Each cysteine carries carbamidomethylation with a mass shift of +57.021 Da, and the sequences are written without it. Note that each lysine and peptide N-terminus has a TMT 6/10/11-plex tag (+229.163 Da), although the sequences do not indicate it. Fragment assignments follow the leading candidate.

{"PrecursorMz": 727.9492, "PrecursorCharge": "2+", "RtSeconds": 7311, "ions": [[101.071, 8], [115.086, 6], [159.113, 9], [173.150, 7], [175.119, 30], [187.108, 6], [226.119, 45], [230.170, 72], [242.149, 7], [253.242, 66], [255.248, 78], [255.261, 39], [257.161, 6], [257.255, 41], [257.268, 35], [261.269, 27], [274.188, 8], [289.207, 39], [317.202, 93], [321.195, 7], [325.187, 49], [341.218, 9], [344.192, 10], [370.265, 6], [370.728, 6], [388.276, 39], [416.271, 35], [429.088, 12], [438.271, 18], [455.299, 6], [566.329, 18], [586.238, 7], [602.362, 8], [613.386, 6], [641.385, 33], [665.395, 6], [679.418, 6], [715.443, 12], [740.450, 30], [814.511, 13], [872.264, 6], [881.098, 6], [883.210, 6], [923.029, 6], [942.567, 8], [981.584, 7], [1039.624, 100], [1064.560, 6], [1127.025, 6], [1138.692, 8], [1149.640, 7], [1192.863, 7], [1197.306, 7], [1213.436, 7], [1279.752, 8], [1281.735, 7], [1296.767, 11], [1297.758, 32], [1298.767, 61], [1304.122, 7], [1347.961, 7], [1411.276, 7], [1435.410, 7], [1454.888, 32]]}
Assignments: 101.07 imm. Q | 175.12 y1 | 230.17 tag ion | 257.16 y2-17 | 274.19 y2 | 289.21 a1 | 317.20 b1 | 325.19 internal VPQ | 341.22 internal QVL | 344.19 y3-17 | 388.28 a2 | 416.27 b2 | 438.27 internal PQVL | 566.33 internal PQVLQ | 602.36 y5 | 613.39 a4 | 641.39 b4 | 679.42 internal PQVLQI | 715.44 y6 | 740.45 b5 | 814.51 y7 | 942.57 y8 | 981.58 b7 | 1039.62 y9 | 1138.69 y10 | 1454.89 p
Rank 1: SVPQVLQISVR, 99%
Modifications: only the fixed ones; Calculated monoisotopic mass: 1453.8820 Da; Precursor error: +1.3 ppm; Bonds covered: 9 of 10; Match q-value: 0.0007; Peptide ends: one end was not made by the enzyme

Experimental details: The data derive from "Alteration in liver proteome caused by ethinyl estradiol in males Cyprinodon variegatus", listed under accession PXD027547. Sample source (organism): Cyprinodon variegatus. Sample conditions: run type: fraction series; material: liver; sex: male; TMT mix: 5 ethinyl estradiol 100 ng/L pools and 5 solvent control (DMSO) pools; time: 7 days exposure. Proteins were cut into peptides with trypsin. Measurements were performed with LTQ Orbitrap Elite as the instrument.